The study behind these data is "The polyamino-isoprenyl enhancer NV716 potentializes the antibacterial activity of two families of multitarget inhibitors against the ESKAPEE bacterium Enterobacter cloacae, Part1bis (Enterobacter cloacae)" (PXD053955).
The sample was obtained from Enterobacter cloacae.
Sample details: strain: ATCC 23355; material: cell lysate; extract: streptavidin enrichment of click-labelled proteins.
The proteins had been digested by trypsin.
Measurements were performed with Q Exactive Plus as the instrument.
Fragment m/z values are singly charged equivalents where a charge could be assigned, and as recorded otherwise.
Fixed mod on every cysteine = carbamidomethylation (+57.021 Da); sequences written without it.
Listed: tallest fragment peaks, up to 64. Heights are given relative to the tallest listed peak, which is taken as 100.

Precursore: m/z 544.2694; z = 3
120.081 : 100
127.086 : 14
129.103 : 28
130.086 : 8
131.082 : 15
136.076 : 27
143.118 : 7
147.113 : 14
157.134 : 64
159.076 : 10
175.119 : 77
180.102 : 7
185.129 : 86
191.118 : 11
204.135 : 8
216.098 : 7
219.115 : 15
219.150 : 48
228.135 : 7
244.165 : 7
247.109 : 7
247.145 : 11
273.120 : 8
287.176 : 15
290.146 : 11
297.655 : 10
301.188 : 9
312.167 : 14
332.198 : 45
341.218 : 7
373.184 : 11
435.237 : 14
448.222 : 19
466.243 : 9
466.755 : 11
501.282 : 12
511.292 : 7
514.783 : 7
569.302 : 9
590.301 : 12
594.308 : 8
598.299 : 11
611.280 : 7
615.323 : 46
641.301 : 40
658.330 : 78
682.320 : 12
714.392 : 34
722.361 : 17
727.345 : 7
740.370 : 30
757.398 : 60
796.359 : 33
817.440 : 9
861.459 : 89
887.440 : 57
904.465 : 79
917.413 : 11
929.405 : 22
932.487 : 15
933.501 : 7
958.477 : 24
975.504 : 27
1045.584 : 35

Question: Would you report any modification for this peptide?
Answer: Nope.

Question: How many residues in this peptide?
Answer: Number of residues: 15.

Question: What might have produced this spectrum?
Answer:
1. GHATVQQINAYGSER	99%

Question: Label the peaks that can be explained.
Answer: 136.076 = imm Y, 175.119 = y1, 216.098 = y4-NH3++, 297.655 = b6++, 373.184 = y3-H2O, 466.243 = b5, 611.280 = y5, 682.320 = y6, 722.361 = b7, 796.359 = y7, 817.440 = b8-H2O

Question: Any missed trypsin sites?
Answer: Zero missed sites.

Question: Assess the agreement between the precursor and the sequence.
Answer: The error is +0.3 ppm, given a calculated m/z of 544.2693.